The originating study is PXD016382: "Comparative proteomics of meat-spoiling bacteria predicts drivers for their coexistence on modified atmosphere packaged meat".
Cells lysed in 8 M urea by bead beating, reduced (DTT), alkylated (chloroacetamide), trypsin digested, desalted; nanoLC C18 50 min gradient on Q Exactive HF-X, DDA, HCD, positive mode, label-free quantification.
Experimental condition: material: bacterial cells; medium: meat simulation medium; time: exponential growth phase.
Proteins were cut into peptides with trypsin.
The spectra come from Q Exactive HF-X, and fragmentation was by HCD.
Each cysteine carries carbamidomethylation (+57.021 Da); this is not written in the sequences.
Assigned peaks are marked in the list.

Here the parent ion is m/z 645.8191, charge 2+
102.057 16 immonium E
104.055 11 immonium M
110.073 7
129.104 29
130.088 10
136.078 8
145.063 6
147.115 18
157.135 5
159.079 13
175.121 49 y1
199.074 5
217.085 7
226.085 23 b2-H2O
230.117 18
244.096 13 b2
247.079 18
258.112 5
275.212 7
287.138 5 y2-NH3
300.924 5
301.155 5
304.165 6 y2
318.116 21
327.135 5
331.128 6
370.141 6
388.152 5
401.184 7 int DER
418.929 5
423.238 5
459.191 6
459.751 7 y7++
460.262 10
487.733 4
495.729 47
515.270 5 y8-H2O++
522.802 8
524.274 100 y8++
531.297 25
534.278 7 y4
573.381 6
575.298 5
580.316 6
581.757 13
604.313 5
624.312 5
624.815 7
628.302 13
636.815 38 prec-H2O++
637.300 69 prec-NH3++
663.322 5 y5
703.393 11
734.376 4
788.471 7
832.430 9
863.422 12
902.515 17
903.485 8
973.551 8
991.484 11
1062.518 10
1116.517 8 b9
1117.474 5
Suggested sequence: QDERVEVMER (99%)
Precursor mass error: +15.7 ppm; Backbone bonds with an ion: 6 of 9; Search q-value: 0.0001; Observed mass: 1289.624 Da; Residues whose order the peaks leave open: Q1-D2, R4-V5, V7-M8